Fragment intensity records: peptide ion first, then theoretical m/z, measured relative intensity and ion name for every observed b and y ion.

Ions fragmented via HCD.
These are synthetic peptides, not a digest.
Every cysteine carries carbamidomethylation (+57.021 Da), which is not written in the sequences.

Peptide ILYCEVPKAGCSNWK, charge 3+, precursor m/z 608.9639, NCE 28
147.113 = 2 "y1"
227.175 = 19 "b2"
333.192 = 2 "y2"
390.239 = 1 "b3"
447.235 = 1 "y3"
475.729 = 1 "y8++"
524.256 = 11 "y9++"
573.790 = 6 "y10++"
638.311 = 9 "y11++"
679.312 = 1 "b5"
694.298 = 1 "y5"
718.326 = 26 "y12++"
751.319 = 4 "y6"
799.858 = 100 "y13++"
822.356 = 6 "y7"
856.400 = 29 "y14++"
950.451 = 2 "y8"
1047.504 = 29 "y9"
1146.572 = 3 "y10"
1275.615 = 2 "y11"

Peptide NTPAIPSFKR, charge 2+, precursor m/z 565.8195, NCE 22
175.119 = 1 "y1"
216.098 = 15 "b2"
374.229 = 1 "y6++"
384.188 = 3 "b4"
458.274 = 100 "y8++"
497.272 = 6 "b5"
508.798 = 3 "y9++"
634.367 = 22 "y5"
747.451 = 3 "y6"
818.488 = 2 "y7"
915.541 = 35 "y8"

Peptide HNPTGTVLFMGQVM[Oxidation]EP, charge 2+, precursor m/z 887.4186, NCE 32
116.071 = 30 "y1"
245.113 = 5 "y2"
252.109 = 69 "b2"
392.149 = 29 "y3"
410.719 = 25 "b8++"
450.210 = 9 "b4"
484.253 = 44 "b9++"
491.217 = 11 "y4"
549.774 = 23 "b10++"
578.284 = 7 "b11++"
608.279 = 10 "b6"
691.848 = 23 "b13++"
707.347 = 51 "b7"
820.431 = 85 "b8"
954.406 = 5 "y8"
967.500 = 100 "b9"
1098.540 = 52 "b10"
1155.562 = 17 "b11"
1283.620 = 56 "b12"
1382.688 = 39 "b13"
1529.724 = 12 "b14"
1658.766 = 6 "b15"

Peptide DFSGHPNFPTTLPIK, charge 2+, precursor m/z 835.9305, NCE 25
147.113 = 9 "y1"
260.197 = 2 "y2"
357.250 = 52 "y3"
470.334 = 3 "y4"
544.215 = 68 "b5"
564.327 = 2 "y10++"
632.856 = 13 "y11++"
657.809 = 3 "b12++"
661.367 = 7 "y12++"
704.883 = 14 "y13++"
706.336 = 2 "b13++"
755.311 = 3 "b7"
769.482 = 10 "y7"
778.417 = 21 "y14++"
902.379 = 14 "b8"
916.550 = 2 "y8"
1127.646 = 100 "y10"
1201.527 = 3 "b11"
1314.611 = 34 "b12"
1524.748 = 3 "b14"

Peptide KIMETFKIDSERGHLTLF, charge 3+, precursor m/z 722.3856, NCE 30
166.086 = 100 "y1"
242.186 = 32 "b2"
279.170 = 85 "y2"
373.227 = 6 "b3"
502.269 = 9 "b4"
553.799 = 8 "b9++"
708.386 = 18 "y12++"
739.887 = 12 "b12++"
750.385 = 40 "b6"
832.444 = 14 "y14++"
836.927 = 73 "b14++"
893.469 = 46 "b15++"
896.965 = 19 "y15++"
943.993 = 39 "b16++"
962.485 = 76 "y16++"
1019.027 = 29 "y17++"
1059.558 = 11 "y9"
1174.585 = 19 "y10"
1287.669 = 17 "y11"

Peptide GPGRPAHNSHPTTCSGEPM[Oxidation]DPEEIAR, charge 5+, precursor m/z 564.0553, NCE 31
155.081 = 4 "b2"
175.119 = 9 "y1"
246.156 = 6 "y2"
337.180 = 4 "b7++"
357.693 = 72 "y6++"
359.240 = 11 "y3"
403.867 = 4 "b12+++"
415.206 = 6 "y7++"
488.283 = 29 "y4"
490.893 = 10 "b14+++"
506.247 = 20 "b10++"
537.250 = 31 "y9++"
538.911 = 14 "b16+++"
554.773 = 10 "b11++"
581.925 = 43 "b17+++"
605.297 = 6 "b12++"
614.276 = 8 "b18+++"
617.325 = 31 "y5"
655.821 = 9 "b13++"
714.378 = 100 "y6"
735.836 = 16 "b14++"
779.352 = 13 "b15++"
807.863 = 51 "b16++"
829.405 = 30 "y7"
872.384 = 50 "b17++"
1011.487 = 10 "b10"

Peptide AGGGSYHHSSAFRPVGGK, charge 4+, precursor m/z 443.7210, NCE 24
129.066 = 7 "b2"
147.113 = 1 "y1"
186.087 = 1 "b3"
204.134 = 1 "y2"
243.109 = 1 "b4"
261.156 = 1 "y3"
315.635 = 1 "b7++"
380.727 = 1 "y7++"
381.540 = 1 "y11+++"
384.165 = 1 "b8++"
416.245 = 1 "y8++"
427.227 = 2 "y12+++"
427.681 = 1 "b9++"
457.277 = 1 "y5"
459.761 = 1 "y9++"
481.581 = 2 "y13+++"
503.277 = 3 "y10++"
504.576 = 1 "b15+++"
510.592 = 4 "y14+++"
523.583 = 1 "b16+++"
529.599 = 10 "y15+++"
542.590 = 4 "b17+++"
548.606 = 66 "y16+++"
567.613 = 100 "y17+++"
571.807 = 5 "y11++"
630.263 = 1 "b7"
640.336 = 3 "y12++"
721.868 = 1 "y13++"
760.446 = 1 "y7"
765.384 = 1 "y14++"
793.895 = 1 "y15++"
831.484 = 1 "y8"
1005.548 = 1 "y10"

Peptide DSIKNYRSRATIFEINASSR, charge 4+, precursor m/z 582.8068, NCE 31
175.119 = 4 "y1"
203.066 = 2 "b2"
210.614 = 1 "y4++"
262.151 = 4 "y2"
267.635 = 2 "y5++"
324.177 = 2 "y6++"
349.183 = 21 "y3"
420.220 = 32 "y4"
469.256 = 2 "b12+++"
518.279 = 8 "b13+++"
534.263 = 68 "y5"
561.293 = 48 "b14+++"
598.988 = 5 "b15+++"
628.994 = 3 "y16+++"
637.002 = 9 "b16+++"
646.839 = 1 "b11++"
647.347 = 15 "y6"
660.681 = 2 "b17+++"
671.692 = 11 "y17+++"
703.381 = 11 "b12++"
709.387 = 13 "y18+++"
738.398 = 2 "y19+++"
776.390 = 4 "y7"
776.915 = 14 "b13++"
804.434 = 1 "y14++"
841.436 = 100 "b14++"
897.979 = 15 "b15++"
955.000 = 7 "b16++"

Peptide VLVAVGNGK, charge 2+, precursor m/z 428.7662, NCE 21
147.113 = 4 "y1"
213.160 = 50 "b2"
312.228 = 10 "b3"
318.177 = 1 "y3"
322.690 = 8 "y7++"
375.199 = 11 "y4"
379.232 = 3 "y8++"
383.265 = 6 "b4"
474.267 = 16 "y5"
482.334 = 1 "b5"
545.304 = 40 "y6"
644.373 = 100 "y7"
757.457 = 10 "y8"

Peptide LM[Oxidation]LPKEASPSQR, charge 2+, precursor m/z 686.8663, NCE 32
175.119 = 10 "y1"
261.127 = 48 "b2"
374.211 = 14 "b3"
400.223 = 5 "b7++"
451.738 = 11 "y8++"
487.262 = 8 "y4"
500.265 = 64 "y9++"
556.807 = 23 "y10++"
574.294 = 10 "y5"
630.324 = 8 "y11++"
645.331 = 19 "y6"
728.401 = 2 "b6"
774.374 = 28 "y7"
886.470 = 2 "b8"
902.469 = 13 "y8"
999.522 = 100 "y9"
1112.606 = 19 "y10"

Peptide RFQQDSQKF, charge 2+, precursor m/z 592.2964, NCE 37
166.086 = 5 "y1"
280.651 = 2 "b4++"
294.181 = 26 "y2"
304.177 = 13 "b2"
338.164 = 3 "b5++"
381.680 = 2 "b6++"
422.240 = 1 "y3"
432.235 = 26 "b3"
509.272 = 2 "y4"
509.757 = 1 "b8++"
560.294 = 21 "b4"
624.299 = 1 "y5"
675.321 = 100 "b5"
762.353 = 51 "b6"
890.411 = 59 "b7"
1018.506 = 4 "b8"

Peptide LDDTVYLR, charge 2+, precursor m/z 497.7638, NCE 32
175.119 = 31 "y1"
229.118 = 30 "b2"
288.203 = 7 "y2"
344.145 = 10 "b3"
445.193 = 5 "b4"
451.266 = 44 "y3"
550.335 = 36 "y4"
651.382 = 54 "y5"
766.409 = 100 "y6"
881.436 = 98 "y7"

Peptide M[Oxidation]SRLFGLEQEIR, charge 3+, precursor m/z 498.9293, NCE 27
175.119 = 25 "y1"
252.634 = 1 "b4++"
273.156 = 5 "y4++"
288.203 = 29 "y2"
326.168 = 3 "b5++"
337.677 = 4 "y5++"
354.679 = 14 "b6++"
391.176 = 3 "b3"
394.219 = 5 "y6++"
411.221 = 7 "b7++"
417.246 = 38 "y3"
422.730 = 1 "y7++"
475.742 = 9 "b8++"
504.260 = 10 "b4"
539.771 = 2 "b9++"
545.304 = 93 "y4"
604.292 = 2 "b10++"
630.857 = 4 "y10++"
651.328 = 18 "b5"
674.347 = 97 "y5"
708.350 = 100 "b6"
787.431 = 7 "y6"
821.434 = 48 "b7"
844.452 = 16 "y7"
950.476 = 15 "b8"

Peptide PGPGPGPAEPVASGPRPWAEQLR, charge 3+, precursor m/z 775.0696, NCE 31
155.081 = 50 "b2"
175.119 = 17 "y1"
252.134 = 11 "b3"
309.156 = 70 "b4"
406.208 = 8 "b5"
416.262 = 9 "y3"
463.230 = 10 "b6"
631.320 = 3 "b8"
648.844 = 5 "y11++"
684.363 = 6 "y12++"
760.362 = 9 "b9"
782.423 = 100 "y14++"
846.944 = 21 "y15++"
882.463 = 16 "y16++"
899.473 = 11 "y7"
930.989 = 82 "y17++"
954.474 = 7 "b20++"
956.484 = 6 "b11"
959.500 = 44 "y18++"
1008.026 = 94 "y19++"
1036.537 = 49 "y20++"
1085.064 = 6 "y21++"
1113.574 = 10 "y22++"
1114.553 = 8 "b13"